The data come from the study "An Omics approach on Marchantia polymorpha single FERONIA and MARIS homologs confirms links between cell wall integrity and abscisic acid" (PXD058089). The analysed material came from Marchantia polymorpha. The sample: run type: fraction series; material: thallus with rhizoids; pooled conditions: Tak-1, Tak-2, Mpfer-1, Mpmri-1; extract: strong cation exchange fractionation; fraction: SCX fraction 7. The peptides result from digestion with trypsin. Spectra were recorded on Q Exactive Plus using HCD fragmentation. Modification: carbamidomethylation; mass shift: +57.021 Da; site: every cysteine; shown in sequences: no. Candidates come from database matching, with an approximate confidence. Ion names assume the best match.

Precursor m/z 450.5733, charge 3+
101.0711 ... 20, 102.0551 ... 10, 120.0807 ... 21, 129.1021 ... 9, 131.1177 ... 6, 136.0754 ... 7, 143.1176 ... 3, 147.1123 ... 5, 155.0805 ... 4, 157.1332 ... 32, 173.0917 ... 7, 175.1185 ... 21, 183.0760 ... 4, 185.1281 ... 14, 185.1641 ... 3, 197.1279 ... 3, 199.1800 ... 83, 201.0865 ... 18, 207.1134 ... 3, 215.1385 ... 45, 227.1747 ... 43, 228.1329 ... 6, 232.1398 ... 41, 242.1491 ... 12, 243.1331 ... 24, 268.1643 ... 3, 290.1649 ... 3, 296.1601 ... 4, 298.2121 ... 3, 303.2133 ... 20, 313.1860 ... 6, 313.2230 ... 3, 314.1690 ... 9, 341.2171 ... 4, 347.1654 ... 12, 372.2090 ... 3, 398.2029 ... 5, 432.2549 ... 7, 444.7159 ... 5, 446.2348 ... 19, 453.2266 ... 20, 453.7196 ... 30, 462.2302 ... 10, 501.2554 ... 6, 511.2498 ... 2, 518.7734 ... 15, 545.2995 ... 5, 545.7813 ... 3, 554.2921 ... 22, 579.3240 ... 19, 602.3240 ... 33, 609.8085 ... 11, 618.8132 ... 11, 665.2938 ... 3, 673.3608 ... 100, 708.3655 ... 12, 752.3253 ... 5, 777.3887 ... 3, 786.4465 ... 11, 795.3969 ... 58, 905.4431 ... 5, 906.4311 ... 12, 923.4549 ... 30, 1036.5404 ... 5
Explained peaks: 175.1185 [y1 +R] | 303.2133 [y2 +K] | 432.2549 [y3 +E] | 579.3240 [y4 +F] | 290.1649 [y4++] | 708.3655 [y5 +E] | 795.3969 [y6 +S] | 398.2029 [y6++] | 923.4549 [y7 +Q] | 462.2302 [y7++] | 1036.5404 [y8 +L] | 518.7734 [y8++] | 554.2921 [y9++ +A] | 618.8132 [y10++ +E] | 243.1331 [b2 +IE] | 314.1690 [b3 +A] | 777.3887 [y6-H2O] | 905.4431 [y7-H2O] | 906.4311 [y7-NH3] | 453.2266 [y7-H2O++] | 453.7196 [y7-NH3++] | 545.7813 [y9-NH3++] | 609.8085 [y10-H2O++] | 296.1601 [b3-H2O] | 215.1385 [a2] | 157.1332 [int(AL-CO)] | 173.0917 [int(EA-CO)] | 183.0760 [int(EA-H2O)] | 185.1281 [int(AL)] | 201.0865 [int(EA)] | 242.1491 [int(LQ)] | 313.1860 [int(ALQ)] | 101.0711 [imm(Q)] | 102.0551 [imm(E)] | 120.0807 [imm(F)]
Best hit: IEALQSEFEKR
Reliability: confident
Modified residues: none
Elemental formula: C59H96N16O20
Precursor mass error: -0.5 ppm
Bond coverage: 10 of 10
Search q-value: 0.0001
From protein: Lipoxygenase (AXG93_223s1240, A0A176W5H8)
Residues: 916-926
Species: Marchantia polymorpha
Precursor neutral mass: 1348.698 Da
Order not fixed by the main ion series: none
Likely co-fragmented peptide: LLAGVVDGR/2 at m/z 450.27, with 227.1747 [b2] | 232.1398 [y2] | 298.2121 [b3] | 347.1654 [y3] | 446.2348 [y4] | 545.2995 [y5] | 602.3240 [y6] | 673.3608 [y7] | 786.4465 [y8]